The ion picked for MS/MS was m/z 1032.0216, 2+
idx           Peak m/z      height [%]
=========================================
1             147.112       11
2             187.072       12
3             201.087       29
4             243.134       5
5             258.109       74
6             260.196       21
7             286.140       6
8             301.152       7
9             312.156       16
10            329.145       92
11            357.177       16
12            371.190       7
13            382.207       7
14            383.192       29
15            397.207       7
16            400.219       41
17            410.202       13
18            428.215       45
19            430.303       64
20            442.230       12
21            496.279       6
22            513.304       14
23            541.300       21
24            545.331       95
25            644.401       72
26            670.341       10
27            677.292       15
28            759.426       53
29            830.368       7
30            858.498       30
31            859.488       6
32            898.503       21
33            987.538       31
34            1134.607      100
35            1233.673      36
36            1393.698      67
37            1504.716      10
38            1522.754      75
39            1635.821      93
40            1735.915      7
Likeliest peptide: AGEAVLEC[+57.0215]VFEVDVN[+0.9840]GILK
Confidence in the match: 99%
Other possibilities: nothing close
Mods: carbamidomethylation on C8 and deamidation on N15
Calculated monoisotopic mass: 2062.0293 Da
Precursor error: -0.3 ppm
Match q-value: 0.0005
Precursor neutral mass: 2062.029 Da
What each peak is: 147.11 -> y1, 260.20 -> y2, 430.30 -> y4, 545.33 -> y5, 644.40 -> y6, 759.43 -> y7, 858.50 -> y8, 987.54 -> y9, 1134.61 -> y10, 1233.67 -> y11, 1393.70 -> y12, 1522.75 -> y13, 1635.82 -> y14, 258.11 -> b3, 329.15 -> b4, 428.22 -> b5, 541.30 -> b6, 670.34 -> b7, 830.37 -> b8, 410.20 -> b5-H2O, 301.15 -> a4, 400.22 -> a5, 513.30 -> a6, 187.07 -> int(GE), 201.09 -> int(EA), 243.13 -> int(LE), 286.14 -> int(N[+0.9840]GI), 357.18 -> int(GEAV)

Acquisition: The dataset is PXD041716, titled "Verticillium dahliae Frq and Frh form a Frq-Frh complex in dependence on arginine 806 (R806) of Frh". Sampled organism(s): Verticillium dahliae JR2. Conditions of this sample: strain: JR2; material: mycelium; medium: simulated xylem medium; time: 2 days; extract: GFP pull-down eluate. Cleaved with trypsin. Recorded on Q Exactive HF. Peaks come from MaxQuant's processed lists, in which most multiply charged fragments are given as 1+.